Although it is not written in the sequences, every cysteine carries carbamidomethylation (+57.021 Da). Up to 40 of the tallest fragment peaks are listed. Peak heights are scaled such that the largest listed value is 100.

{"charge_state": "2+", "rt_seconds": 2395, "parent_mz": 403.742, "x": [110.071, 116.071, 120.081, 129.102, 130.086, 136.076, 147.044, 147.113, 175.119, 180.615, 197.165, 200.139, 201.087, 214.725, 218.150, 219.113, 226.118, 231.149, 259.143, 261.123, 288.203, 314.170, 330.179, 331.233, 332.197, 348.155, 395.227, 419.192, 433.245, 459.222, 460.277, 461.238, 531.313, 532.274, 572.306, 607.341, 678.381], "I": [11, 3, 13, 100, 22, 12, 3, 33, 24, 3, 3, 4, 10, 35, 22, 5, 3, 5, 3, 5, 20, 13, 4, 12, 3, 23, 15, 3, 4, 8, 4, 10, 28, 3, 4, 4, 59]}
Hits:
- KAFELAK	confident, 99%
Modified residues: none; Formula: C38H63N9O10; Monoisotopic mass: 805.4698 Da; Matched intensity: 65%; Backbone bonds with an ion: 6 of 6; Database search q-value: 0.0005; Protein: Tetratricopeptide repeat domain protein (NAMH_1413, B9L617); Observed mass: 805.469 Da; Stretches of unproven order: none
Explained peaks:
y1+ +K	147.113
y2+ +A	218.150
y3+ +L	331.233
y4+ +E	460.277
y5+ +F	607.341
y6+ +A	678.381
b2+ +KA	200.139
y1-H2O+	129.102
y1-NH3+	130.086
b3-NH3+	330.179
b4-NH3+	459.222
b5-NH3+	572.306
p-NH3++	395.227
int(ELA)	314.170
int(AFE)	348.155
int(AFEL)	461.238
imm(F)	120.081

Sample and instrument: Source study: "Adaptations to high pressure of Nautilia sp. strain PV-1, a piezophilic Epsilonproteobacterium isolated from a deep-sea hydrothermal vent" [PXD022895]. The biological source of the sample is Nautilia sp. PV-1. The digestion used trypsin. MS used: Q Exactive HF.